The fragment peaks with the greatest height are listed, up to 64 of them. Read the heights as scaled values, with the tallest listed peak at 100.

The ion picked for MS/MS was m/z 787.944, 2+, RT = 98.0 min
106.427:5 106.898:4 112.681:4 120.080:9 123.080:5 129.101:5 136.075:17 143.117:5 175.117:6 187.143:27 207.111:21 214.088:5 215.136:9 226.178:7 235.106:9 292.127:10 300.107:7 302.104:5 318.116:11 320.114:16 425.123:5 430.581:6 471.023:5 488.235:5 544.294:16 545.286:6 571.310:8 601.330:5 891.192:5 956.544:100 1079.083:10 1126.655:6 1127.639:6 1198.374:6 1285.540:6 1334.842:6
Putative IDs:
- TLSFGLPTLATLAGGR (prob. 0.90)
Chemical formula: C71H119N19O21 | Theoretical neutral mass: 1573.8828 Da | Backbone bonds with an ion: 4 of 15 | Protein: ATP-dependent RNA helicase (SCO4096, Q9RKJ0) | Position in protein: 112-127 | Taxon: Streptomyces coelicolor
Annotation: 956.544: y10; 187.143: a2; 207.111: internal-SF-CO; 292.127: internal-SFG; 120.080: immonium F; 215.136: b2; 235.106: internal-SF; 1126.655: y12; 175.117: y1; 601.330: b6-H2O

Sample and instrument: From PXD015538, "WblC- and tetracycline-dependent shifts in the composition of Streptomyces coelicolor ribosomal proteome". Taxonomy: Streptomyces coelicolor A3(2). Conditions of this sample: strain: A3(2); material: 70S ribosome fraction; genotype: wblC deletion mutant; treatment: tetracycline; dose: 0.25 µg/ml; time: 2 h. Digestion: trypsin. The mass spectrometer used was Q Exactive, with HCD as the fragmentation method.